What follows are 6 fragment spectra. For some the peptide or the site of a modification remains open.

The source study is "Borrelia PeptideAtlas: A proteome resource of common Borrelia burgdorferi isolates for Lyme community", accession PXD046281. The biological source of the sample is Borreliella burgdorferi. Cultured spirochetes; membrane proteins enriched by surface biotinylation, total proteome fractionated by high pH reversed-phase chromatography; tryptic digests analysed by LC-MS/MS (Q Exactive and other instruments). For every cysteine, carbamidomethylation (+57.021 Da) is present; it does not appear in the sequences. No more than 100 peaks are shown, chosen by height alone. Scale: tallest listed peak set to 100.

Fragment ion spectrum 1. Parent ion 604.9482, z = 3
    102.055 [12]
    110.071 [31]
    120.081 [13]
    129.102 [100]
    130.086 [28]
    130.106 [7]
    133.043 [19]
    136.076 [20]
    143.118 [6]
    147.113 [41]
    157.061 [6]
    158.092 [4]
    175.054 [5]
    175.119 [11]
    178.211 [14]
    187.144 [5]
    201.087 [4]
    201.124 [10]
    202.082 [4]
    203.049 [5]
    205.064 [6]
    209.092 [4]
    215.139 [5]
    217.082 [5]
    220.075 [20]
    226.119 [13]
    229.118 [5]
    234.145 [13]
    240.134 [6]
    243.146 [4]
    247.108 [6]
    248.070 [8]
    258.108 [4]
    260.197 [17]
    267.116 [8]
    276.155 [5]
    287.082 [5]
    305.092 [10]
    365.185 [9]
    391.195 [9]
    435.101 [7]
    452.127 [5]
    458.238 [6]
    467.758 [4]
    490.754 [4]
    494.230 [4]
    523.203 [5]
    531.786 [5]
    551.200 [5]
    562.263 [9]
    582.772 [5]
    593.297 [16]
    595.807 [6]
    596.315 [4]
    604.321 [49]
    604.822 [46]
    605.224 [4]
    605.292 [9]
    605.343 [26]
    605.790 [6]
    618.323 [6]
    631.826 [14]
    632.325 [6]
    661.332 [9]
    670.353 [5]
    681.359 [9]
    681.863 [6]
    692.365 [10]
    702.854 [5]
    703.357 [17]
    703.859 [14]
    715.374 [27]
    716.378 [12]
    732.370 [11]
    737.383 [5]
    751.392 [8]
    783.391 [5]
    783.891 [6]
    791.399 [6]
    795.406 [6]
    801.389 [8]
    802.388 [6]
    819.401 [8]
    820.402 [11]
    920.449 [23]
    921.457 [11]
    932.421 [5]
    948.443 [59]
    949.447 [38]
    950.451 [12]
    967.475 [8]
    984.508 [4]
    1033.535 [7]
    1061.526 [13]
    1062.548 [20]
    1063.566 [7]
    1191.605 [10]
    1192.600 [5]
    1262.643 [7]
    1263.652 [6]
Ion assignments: 147.113 -> y1 +K; 234.145 -> y2 +S; 365.185 -> y3 +M; 494.230 -> y4 +E; 593.297 -> y5 +V; 692.365 -> y6 +V; 467.758 -> y8^2 +NK; 531.786 -> y10^2 +GA; 1191.605 -> y11 +E; 1262.643 -> y12 +A; 631.826 -> y12^2; 681.359 -> y13^2 +V; 783.391 -> y15^2 +GM[Oxidation]; 248.070 -> b2 +CS; 305.092 -> b3 +G; 452.127 -> b4 +M[Oxidation]; 551.200 -> b5 +V; 129.102 -> y1-H2O; 130.086 -> y1-NH3; 751.392 -> y15-CH4SO^2; 287.082 -> b3-H2O; 133.043 -> a1; 220.075 -> a2; 523.203 -> a5; 258.108 -> internal AEG; 102.055 -> E immonium; 130.106 -> y1-H2O 13C; 632.325 -> y12^2 13C; 681.863 -> y13^2 13C; 783.891 -> y15^2 13C; 1192.600 -> y11 13C; 1263.652 -> y12 13C
Hits: {"CSGM[Oxidation]VAEGANKVVEMSK": "99%"}
Molecular formula: C72H125N21O27S3; Precursor neutral mass: 1811.823 Da

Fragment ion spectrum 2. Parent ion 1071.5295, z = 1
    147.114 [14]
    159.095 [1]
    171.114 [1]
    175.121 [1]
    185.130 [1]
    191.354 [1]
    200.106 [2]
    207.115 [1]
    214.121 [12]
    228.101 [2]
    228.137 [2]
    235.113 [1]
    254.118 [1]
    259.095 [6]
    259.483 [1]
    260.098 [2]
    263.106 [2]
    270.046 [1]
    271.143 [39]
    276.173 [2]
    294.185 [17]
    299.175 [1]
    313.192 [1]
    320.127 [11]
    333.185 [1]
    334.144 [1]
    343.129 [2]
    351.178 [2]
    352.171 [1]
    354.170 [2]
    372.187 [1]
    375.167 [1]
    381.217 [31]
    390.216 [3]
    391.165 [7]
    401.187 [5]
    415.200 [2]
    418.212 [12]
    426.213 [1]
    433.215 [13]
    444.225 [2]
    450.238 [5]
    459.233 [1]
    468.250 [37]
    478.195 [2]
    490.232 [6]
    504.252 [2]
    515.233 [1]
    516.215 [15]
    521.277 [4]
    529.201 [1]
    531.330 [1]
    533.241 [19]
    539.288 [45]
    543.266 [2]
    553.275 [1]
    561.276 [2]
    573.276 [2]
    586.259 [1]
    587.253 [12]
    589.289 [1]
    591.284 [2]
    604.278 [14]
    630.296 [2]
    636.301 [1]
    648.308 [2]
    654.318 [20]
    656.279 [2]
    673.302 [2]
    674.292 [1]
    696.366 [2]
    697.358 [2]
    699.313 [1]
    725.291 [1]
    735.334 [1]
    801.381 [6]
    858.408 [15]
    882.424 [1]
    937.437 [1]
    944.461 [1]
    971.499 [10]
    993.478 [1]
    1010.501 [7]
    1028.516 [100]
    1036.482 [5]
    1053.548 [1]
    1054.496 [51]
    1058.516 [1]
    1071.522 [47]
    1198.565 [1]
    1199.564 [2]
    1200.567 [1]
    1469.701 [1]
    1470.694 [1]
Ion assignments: 147.114 -> y1 +K; 294.185 -> y2 +F; 381.217 -> y3 +S; 468.250 -> y4 +S; 539.288 -> y5 +A; 654.318 -> y6 +D; 801.381 -> y7 +F; 858.408 -> y8 +G; 971.499 -> y9 +L; 276.173 -> y2-H2O; 450.238 -> y4-H2O; 521.277 -> y5-H2O; 636.301 -> y6-H2O; 185.130 -> a2; 320.127 -> internal GFD; 334.144 -> internal FDA; 391.165 -> internal GFDA; 433.215 -> internal LGFD
Hits: {"[Acetyl]-GLGFDASSFK via the M+1 peak": "99%"}
Molecular formula: C49H71N11O16; Precursor neutral mass: 1070.522 Da (M+1 peak)

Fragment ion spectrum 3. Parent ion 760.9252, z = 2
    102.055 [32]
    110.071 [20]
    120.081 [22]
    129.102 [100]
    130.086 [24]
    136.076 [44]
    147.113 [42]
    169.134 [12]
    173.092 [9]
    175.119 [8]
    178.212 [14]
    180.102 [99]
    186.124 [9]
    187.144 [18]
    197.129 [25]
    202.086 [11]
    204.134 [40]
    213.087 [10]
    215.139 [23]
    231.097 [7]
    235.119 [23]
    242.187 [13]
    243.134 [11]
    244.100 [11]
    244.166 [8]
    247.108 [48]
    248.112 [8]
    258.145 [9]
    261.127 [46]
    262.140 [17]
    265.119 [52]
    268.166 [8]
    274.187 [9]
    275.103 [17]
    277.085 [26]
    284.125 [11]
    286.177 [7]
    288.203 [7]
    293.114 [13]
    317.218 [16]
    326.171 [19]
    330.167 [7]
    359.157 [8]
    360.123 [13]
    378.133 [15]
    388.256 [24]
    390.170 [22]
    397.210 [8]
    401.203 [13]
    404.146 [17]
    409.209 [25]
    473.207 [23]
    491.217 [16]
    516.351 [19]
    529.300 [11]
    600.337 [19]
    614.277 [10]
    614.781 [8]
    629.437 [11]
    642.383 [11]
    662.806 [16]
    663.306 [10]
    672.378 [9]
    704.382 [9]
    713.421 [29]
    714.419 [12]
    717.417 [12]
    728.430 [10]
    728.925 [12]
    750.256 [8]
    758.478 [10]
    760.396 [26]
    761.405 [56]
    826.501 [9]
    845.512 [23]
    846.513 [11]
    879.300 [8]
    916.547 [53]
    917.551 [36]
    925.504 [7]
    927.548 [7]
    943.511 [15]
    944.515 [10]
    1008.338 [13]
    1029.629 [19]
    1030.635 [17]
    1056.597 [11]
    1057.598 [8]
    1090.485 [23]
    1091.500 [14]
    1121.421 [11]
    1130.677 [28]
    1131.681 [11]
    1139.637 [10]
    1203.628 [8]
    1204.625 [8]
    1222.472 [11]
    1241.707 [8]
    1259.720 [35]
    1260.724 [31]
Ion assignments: 147.113 -> y1 +K; 204.134 -> y2 +G; 317.218 -> y3 +I; 388.256 -> y4 +A; 516.351 -> y5 +K; 629.437 -> y6 +L; 758.478 -> y7 +E; 845.512 -> y8 +S; 916.547 -> y9 +A; 1029.629 -> y10 +I; 1130.677 -> y11 +T; 1259.720 -> y12 +E; 261.127 -> b2 +IM[Oxidation]; 390.170 -> b3 +E; 491.217 -> b4 +T; 1203.628 -> b11; 129.102 -> y1-H2O; 130.086 -> y1-NH3; 186.124 -> y2-H2O; 1241.707 -> y12-H2O; 197.129 -> b2-CH4SO; 326.171 -> b3-CH4SO; 473.207 -> b4-H2O; 1139.637 -> b11-CH4SO; 728.430 -> prec-CH4SO^2; 268.166 -> internal TIA-H2O; 286.177 -> internal TIA; 330.167 -> internal SEL; 360.123 -> internal M[Oxidation]ET-H2O; 378.133 -> internal M[Oxidation]ET; 401.203 -> internal IASE; 102.055 -> E immonium; 728.925 -> prec-CH4SO^2 13C; 846.513 -> y8 13C; 917.551 -> y9 13C; 1030.635 -> y10 13C; 1131.681 -> y11 13C; 1204.625 -> b11 13C; 1260.724 -> y12 13C
Hits: {"IM[Oxidation]ETIASELKAIGK via the M+1 peak": "99%"}
Molecular formula: C66H118N16O22S; Precursor neutral mass: 1519.836 Da (M+1 peak)

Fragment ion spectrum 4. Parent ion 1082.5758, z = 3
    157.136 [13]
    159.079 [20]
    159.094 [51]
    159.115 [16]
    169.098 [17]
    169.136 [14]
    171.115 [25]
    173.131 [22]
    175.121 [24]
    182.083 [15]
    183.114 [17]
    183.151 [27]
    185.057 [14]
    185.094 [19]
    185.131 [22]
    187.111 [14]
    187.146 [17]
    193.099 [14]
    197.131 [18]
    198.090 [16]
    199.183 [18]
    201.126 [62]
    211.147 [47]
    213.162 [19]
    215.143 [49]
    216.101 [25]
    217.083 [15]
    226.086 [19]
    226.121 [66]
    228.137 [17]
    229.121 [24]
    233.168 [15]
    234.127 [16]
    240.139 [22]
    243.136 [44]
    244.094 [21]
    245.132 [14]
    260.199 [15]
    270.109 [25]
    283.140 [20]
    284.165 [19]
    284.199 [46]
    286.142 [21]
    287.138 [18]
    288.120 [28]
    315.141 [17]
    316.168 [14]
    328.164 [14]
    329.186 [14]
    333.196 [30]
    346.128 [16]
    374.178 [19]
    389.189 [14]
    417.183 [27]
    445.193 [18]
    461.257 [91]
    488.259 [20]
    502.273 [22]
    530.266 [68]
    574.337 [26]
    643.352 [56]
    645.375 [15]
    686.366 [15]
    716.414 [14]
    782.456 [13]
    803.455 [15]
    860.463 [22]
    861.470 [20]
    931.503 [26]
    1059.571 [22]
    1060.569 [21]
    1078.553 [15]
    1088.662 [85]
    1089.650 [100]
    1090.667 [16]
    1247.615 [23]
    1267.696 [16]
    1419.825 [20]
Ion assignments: none
Hits: unknown
Precursor neutral mass: 3244.706 Da

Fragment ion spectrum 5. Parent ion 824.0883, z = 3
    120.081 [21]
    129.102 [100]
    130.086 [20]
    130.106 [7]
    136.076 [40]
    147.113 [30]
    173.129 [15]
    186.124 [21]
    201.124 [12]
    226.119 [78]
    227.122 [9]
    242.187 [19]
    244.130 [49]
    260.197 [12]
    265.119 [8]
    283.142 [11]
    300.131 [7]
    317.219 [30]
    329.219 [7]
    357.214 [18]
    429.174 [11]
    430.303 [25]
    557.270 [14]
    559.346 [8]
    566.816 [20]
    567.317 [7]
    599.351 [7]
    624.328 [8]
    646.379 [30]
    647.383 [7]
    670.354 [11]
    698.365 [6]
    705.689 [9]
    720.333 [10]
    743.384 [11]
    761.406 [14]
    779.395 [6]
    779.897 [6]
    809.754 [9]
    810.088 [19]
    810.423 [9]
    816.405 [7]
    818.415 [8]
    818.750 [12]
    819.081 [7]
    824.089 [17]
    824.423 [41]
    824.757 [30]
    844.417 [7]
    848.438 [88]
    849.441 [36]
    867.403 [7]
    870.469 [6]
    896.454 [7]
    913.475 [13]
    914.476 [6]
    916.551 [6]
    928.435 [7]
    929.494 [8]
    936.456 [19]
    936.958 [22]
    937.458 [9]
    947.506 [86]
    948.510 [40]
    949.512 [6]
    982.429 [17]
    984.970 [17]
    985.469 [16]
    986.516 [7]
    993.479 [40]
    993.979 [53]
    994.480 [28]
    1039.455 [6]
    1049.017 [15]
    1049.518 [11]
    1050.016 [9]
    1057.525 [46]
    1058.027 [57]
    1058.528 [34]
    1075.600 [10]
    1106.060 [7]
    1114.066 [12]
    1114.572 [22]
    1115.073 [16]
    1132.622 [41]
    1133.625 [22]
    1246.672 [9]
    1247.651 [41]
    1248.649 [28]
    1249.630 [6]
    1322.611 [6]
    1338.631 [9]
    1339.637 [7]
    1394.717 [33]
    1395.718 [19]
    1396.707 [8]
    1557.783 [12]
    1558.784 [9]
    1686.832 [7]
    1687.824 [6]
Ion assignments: 147.113 -> y1 +K; 260.197 -> y2 +I; 317.219 -> y3 +G; 430.303 -> y4 +L; 559.346 -> y5 +E; 646.379 -> y6 +S; 761.406 -> y7 +D; 848.438 -> y8 +S; 947.506 -> y9 +V; 1075.600 -> y10 +K; 1132.622 -> y11 +G; 566.816 -> y11^2; 1247.651 -> y12 +D; 624.328 -> y12^2; 1394.717 -> y13 +F; 1557.783 -> y14 +Y; 779.395 -> y14^2; 1686.832 -> y15 +E; 936.456 -> y17^2 +GQ; 993.979 -> y18^2 +N[Deamidated]; 705.689 -> y19^3 +K; 743.384 -> y20^3 +I; 1338.631 -> b11; 129.102 -> y1-H2O; 130.086 -> y1-NH3; 242.187 -> y2-H2O; 929.494 -> y9-H2O; 984.970 -> y18-H2O^2; 1049.017 -> y19-H2O^2; 818.415 -> prec-NH3^3; 824.089 -> prec^3; 186.124 -> internal GK; 244.130 -> internal KN[Deamidated]; 357.214 -> internal IKN[Deamidated]; 120.081 -> F immonium; 136.076 -> Y immonium; 130.106 -> y1-H2O 13C; 567.317 -> y11^2 13C; 647.383 -> y6 13C; 779.897 -> y14^2 13C; 818.750 -> prec-NH3^3 13C; 819.081 -> prec-NH3^3 13C2; 824.423 -> prec^3 13C; 824.757 -> prec^3 13C2; 849.441 -> y8 13C; 936.958 -> y17^2 13C; 937.458 -> y17^2 13C2; 948.510 -> y9 13C; 949.512 -> y9 13C2; 985.469 -> y18-H2O^2 13C; 994.480 -> y18^2 13C; 1049.518 -> y19-H2O^2 13C; 1050.016 -> y19-H2O^2 13C2; 1133.625 -> y11 13C; 1248.649 -> y12 13C; 1339.637 -> b11 13C; 1395.718 -> y13 13C; 1396.707 -> y13 13C2; 1558.784 -> y14 13C; 1687.824 -> y15 13C
Hits: {"[Acetyl]-SIIKN[Deamidated]GQEYFDGKVSDSELGIK": "80%", "[Acetyl]-SIIKNGQEYFDGKVSDSELGIK via the M+1 peak": "5%"}
Deamidation and a 13C precursor both add about 1 Da.
Precursor neutral mass: 2469.243 Da

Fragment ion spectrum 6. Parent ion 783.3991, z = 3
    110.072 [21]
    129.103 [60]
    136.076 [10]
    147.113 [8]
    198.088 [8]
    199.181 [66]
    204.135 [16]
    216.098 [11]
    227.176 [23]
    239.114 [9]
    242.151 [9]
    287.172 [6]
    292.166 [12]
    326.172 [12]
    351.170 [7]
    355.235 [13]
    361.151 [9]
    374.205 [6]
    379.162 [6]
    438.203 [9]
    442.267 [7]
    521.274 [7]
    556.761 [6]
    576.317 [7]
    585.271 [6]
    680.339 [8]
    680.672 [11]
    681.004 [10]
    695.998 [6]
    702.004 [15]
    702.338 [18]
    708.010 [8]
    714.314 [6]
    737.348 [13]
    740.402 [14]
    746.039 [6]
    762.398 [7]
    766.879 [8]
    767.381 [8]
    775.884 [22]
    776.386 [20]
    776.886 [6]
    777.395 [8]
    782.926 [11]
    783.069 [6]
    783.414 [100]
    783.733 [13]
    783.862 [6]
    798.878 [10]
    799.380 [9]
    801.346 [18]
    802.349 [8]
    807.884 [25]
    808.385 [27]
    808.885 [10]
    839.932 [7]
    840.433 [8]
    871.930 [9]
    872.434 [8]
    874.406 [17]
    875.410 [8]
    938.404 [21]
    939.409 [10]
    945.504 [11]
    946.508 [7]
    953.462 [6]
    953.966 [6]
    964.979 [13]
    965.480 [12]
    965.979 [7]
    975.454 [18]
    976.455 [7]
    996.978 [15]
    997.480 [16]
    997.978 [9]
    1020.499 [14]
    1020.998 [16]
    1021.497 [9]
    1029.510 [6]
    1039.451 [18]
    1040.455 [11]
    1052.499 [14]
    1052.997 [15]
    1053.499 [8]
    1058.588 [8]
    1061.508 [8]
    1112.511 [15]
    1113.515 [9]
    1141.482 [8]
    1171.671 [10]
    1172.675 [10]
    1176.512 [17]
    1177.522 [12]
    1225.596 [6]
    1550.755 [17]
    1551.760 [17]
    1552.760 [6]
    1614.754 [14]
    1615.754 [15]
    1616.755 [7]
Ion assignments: 147.113 -> y1 +K; 204.135 -> y2 +G; 351.170 -> y3 +M[Oxidation]; 438.203 -> y4 +S; 585.271 -> y5 +F; 714.314 -> y6 +E; 801.346 -> y7 +S; 938.404 -> y8 +H; 1039.451 -> y9 +T; 1176.512 -> y10 +H; 1614.754 -> y14; 807.884 -> y14^2; 871.930 -> y15^2 +K; 953.462 -> y16^2 +Y; 996.978 -> y17^2 +S; 227.176 -> b2 +II; 355.235 -> b3 +Q; 442.267 -> b4 +S; 945.504 -> b8; 1058.588 -> b9 +I; 1171.671 -> b10 +I; 129.103 -> y1-H2O; 287.172 -> y3-CH4SO; 374.205 -> y4-CH4SO; 521.274 -> y5-CH4SO; 737.348 -> y7-CH4SO; 874.406 -> y8-CH4SO; 975.454 -> y9-CH4SO; 1112.511 -> y10-CH4SO; 1225.596 -> y11-CH4SO; 1550.755 -> y14-CH4SO; 775.884 -> y14-CH4SO^2; 798.878 -> y14-H2O^2; 839.932 -> y15-CH4SO^2; 964.979 -> y17-CH4SO^2; 1052.499 -> y18-NH3^2; 199.181 -> a2; 783.069 -> prec^3; 198.088 -> internal QS-H2O; 216.098 -> internal QS; 239.114 -> internal HT; 242.151 -> internal IQ; 292.166 -> internal YK; 326.172 -> internal PDI; 361.151 -> internal QSY-H2O; 379.162 -> internal QSY; 576.317 -> internal PDIIH; 110.072 -> H immonium; 136.076 -> Y immonium; 776.386 -> y14-CH4SO^2 13C; 776.886 -> y14-CH4SO^2 13C2; 777.395 -> y14-CH4SO^2 13C3; 783.414 -> prec^3 13C; 799.380 -> y14-H2O^2 13C; 802.349 -> y7 13C; 808.385 -> y14^2 13C; 808.885 -> y14^2 13C2; 840.433 -> y15-CH4SO^2 13C; 872.434 -> y15^2 13C; 875.410 -> y8-CH4SO 13C; 939.409 -> y8 13C; 946.508 -> b8 13C; 953.966 -> y16^2 13C; 965.480 -> y17-CH4SO^2 13C; 965.979 -> y17-CH4SO^2 13C2; 976.455 -> y9-CH4SO 13C; 997.480 -> y17^2 13C; 997.978 -> y17^2 13C2; 1040.455 -> y9 13C; 1052.997 -> y18-NH3^2 13C; 1053.499 -> y18-NH3^2 13C2; 1113.515 -> y10-CH4SO 13C; 1172.675 -> b10 13C; 1177.522 -> y10 13C; 1551.760 -> y14-CH4SO 13C; 1552.760 -> y14-CH4SO 13C2; 1615.754 -> y14 13C; 1616.755 -> y14 13C2
Hits: {"IIQSYKPDIIHTHSEFSM[Oxidation]GK via the M+1 peak": "99%"}
Molecular formula: C105H163N27O32S; Precursor neutral mass: 2347.175 Da (M+1 peak)